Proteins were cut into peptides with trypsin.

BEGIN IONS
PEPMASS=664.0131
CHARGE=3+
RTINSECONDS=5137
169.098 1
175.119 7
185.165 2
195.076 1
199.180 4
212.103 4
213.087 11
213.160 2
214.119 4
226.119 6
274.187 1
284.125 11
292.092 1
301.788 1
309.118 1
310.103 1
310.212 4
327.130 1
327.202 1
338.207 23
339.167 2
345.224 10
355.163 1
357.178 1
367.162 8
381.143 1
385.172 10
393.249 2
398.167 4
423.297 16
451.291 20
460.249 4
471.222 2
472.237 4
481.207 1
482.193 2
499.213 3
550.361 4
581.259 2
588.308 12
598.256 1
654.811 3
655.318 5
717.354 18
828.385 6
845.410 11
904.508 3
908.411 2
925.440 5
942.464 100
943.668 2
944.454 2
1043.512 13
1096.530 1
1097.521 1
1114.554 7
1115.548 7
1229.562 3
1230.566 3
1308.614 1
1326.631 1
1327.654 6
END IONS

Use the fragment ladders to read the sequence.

For the precursor at m/z 664.0131 in charge state 3+, the neutral mass is 1989.017 Da.

Start at 19.018 (water plus a proton) and follow the y series from the C-terminus:
y1 175.119: +156.101 = R
y2 274.187: +99.068 = V
y3 345.224: +71.037 = A
y4 460.249: +115.025 = D
y5 588.308: +128.059 = Q
y6 717.354: +129.046 = E
y7 845.410: +128.056 = Q
y8 942.464: +97.054 = P
y9 1043.512: +101.048 = T
y10 1114.554: +71.042 = A
y12 1326.631: +212.077 = maybe D + P; order not shown
Beyond the last y ion, up to the whole peptide (MH+): 663.39 = a stretch of undetermined residues

b ladder, starting at 1.007 for a proton, read from the N-terminus:
b ion 338.207: +337.200 = a stretch of undetermined residues
b ion 451.291: +113.084 = L/I
b ion 550.361: +99.070 = V

From b 550.361, y 1326.631 and the neutral mass: 114.04 = N

Together the steps give [337.200 Da]LVN[212.077 Da]ATPQEQDAVR, with each open stretch written as its mass. L = Leu or Ile.

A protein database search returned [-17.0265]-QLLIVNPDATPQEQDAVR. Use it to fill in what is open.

337.200 = [-17.0265]-QLL (calculated 337.200)
212.077 = PD (calculated 212.080)
Total: 1989.017 Da calculated, 1989.017 Da from the precursor.

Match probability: 99%
Ions assigned:
* 175.119 = y1
* 185.165 = int. IV-28
* 212.103 = int. NP
* 213.087 = int. PD
* 213.160 = int. IV
* 214.119 = int. VN
* 226.119 = int. PQ
* 274.187 = y2
* 284.125 = int. PDA
* 310.212 = a3
* 327.130 = int. NPD
* 327.202 = int. IVN
* 338.207 = b3
* 345.224 = y3
* 355.163 = int. PQE
* 385.172 = int. PDAT
* 398.167 = int. NPDA
* 423.297 = a4
* 451.291 = b4
* 460.249 = y4
* 550.361 = b5
* 588.308 = y5
* 654.811 = y12-18^2+
* 717.354 = y6
* 828.385 = y7-17
* 845.410 = y7
* 925.440 = y8-17
* 942.464 = y8
* 1043.512 = y9
* 1096.530 = y10-18
* 1097.521 = y10-17
* 1114.554 = y10
* 1115.548 = y10 isotope
* 1308.614 = y12-18
* 1326.631 = y12